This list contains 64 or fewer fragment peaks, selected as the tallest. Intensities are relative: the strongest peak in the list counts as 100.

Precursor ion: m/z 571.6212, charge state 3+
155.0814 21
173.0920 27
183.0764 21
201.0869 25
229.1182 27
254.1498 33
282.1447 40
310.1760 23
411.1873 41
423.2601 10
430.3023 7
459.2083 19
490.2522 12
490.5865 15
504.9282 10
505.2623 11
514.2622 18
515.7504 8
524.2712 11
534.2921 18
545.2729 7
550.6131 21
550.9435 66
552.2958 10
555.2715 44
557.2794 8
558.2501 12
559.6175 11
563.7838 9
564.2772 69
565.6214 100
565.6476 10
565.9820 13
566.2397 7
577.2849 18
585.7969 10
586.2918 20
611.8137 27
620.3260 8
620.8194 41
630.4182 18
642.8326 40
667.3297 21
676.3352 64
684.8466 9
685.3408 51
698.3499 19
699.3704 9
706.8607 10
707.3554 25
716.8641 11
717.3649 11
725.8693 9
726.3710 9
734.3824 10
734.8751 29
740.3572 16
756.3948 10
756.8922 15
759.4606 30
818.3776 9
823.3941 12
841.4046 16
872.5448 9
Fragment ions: 173.0920 [a2]; 183.0764 [b2-H2O]; 201.0869 [b2]; 282.1447 [b3-H2O]; 310.1760 [y2]; 423.2601 [y3]; 504.9282 [y12+++]; 505.2623 [y12+++ isotope]; 534.2921 [y4-H2O]; 565.6214 [parent-H2O+++]; 566.2397 [b5]; 698.3499 [y11-H2O++]; 699.3704 [y5]; 707.3554 [y11++]; 756.8922 [y12++]
Best match: EAVELPLTHFELYK + an aluminium ion in place of three protons (+23.958 Da) (site open) (prob. 0.90)
Protein match: 26S proteasome regulatory subunit 6B (PSMC4, P43686)
Position in protein: 179-192
Species: Homo sapiens
Neutral mass: 1711.842 Da

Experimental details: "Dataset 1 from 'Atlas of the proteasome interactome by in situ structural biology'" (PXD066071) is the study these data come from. Origin (species): Homo sapiens. Cells crosslinked with SDA and UV, streptavidin pull-down, TEV elution, digestion; peptides fractionated by size exclusion (Superdex 30) then SCX; Orbitrap Eclipse, BoxCar acquisition, optional FAIMS. The sample: treatment: in situ SDA crosslinking with UV; fraction: SEC fraction 8. Protein cleavage by trypsin. Instrument | Orbitrap Eclipse.